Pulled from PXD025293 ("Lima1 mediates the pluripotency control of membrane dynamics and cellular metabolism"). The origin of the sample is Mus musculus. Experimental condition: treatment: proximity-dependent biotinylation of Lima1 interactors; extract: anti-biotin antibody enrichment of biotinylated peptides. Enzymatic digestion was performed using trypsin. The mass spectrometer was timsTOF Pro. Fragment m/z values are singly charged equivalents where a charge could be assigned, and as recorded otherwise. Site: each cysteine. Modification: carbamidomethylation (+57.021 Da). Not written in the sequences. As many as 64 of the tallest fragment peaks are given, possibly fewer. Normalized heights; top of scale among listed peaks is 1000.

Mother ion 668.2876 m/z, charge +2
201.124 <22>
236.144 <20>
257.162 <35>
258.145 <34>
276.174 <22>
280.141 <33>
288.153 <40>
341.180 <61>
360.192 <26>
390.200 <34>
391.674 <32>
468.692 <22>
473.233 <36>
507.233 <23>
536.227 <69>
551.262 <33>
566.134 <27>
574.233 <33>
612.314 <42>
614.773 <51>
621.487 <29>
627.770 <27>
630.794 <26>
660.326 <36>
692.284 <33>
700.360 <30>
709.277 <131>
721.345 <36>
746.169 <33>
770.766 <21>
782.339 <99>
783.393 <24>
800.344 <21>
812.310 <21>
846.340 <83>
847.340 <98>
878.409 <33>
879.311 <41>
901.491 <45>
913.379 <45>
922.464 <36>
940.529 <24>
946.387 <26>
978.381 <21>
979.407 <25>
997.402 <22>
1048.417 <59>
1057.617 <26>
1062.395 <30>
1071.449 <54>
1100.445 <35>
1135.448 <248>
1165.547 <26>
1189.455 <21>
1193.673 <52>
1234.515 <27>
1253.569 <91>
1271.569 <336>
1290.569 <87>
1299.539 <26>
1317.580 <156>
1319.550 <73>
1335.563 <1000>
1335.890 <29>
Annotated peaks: p at 1335.563 | y10 at 1135.448 | y6 at 709.277 | y7-CH4SO at 782.339 | y7 at 846.340 | b4-H2O at 341.180 | y9 at 1048.417 | y10-CH4SO at 1071.449 | y8-CH4SO at 913.379 | b3 at 288.153 | y4-CH4SO at 473.233 | y2-H2O at 257.162 | y3 at 390.200 | y2-NH3 at 258.145 | y11 at 1234.515 | b9 at 946.387 | b2 at 201.124 | b10-CH4SO at 997.402 | b11 at 1189.455
Sequences that fit:
- TVSAMHGDM[Oxidation]DQK (almost certain)
Modifications: oxidation on M9 | Calculated monoisotopic mass: 1334.5595 Da | Mass error: +0.9 ppm | Protein match: Eukaryotic initiation factor 4A-I (Eif4a1, P60843) | Protein positions: 298-309 | Organism: Mus musculus | Measured neutral mass: 1334.561 Da | Termini: one end was not made by the enzyme | Residues whose order the peaks leave open: A4-M5, G7-M9, D10-Q11